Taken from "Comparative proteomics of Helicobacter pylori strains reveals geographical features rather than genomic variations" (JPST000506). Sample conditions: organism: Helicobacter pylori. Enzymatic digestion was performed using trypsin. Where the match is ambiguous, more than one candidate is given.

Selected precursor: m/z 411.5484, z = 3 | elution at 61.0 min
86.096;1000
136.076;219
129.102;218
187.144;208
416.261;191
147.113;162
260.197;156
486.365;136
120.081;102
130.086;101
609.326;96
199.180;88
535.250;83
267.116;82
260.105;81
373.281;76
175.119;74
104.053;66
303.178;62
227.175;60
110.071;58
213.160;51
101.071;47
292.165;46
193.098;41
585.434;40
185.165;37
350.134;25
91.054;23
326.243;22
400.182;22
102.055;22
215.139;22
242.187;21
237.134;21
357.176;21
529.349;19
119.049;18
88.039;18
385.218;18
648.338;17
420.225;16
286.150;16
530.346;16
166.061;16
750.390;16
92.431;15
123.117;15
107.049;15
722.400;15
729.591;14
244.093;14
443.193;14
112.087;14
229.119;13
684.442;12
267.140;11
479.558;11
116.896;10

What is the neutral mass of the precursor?
The m/z less the proton mass (1.00728), all multiplied by 3, is 1231.623 Da.

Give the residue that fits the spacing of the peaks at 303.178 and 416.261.
The interval measures 113.083 and matches leucine or isoleucine (L/I), residue mass 113.084.

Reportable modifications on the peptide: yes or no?
No modifications to list.

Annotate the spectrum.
{"175.119": "y1+", "303.178": "y2+", "416.261": "y3+", "529.349": "y4+", "260.105": "b2+", "286.150": "y2-NH3+", "357.176": "internal QID", "86.096": "imm L/I", "88.039": "imm D", "101.071": "imm Q", "104.053": "imm M", "112.087": "imm R-NH3"}

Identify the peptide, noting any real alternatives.
MQIDDTLLQR (confidence 98%)
Another precursor seems to contribute: YKQDIVLLLK [z=3] - y1+ 147.113, y2+ 260.197, b2+ 292.165, y3+ 373.281, b3+ 420.225, y4+ 486.365, b4+ 535.250, y5+ 585.434, b5+ 648.338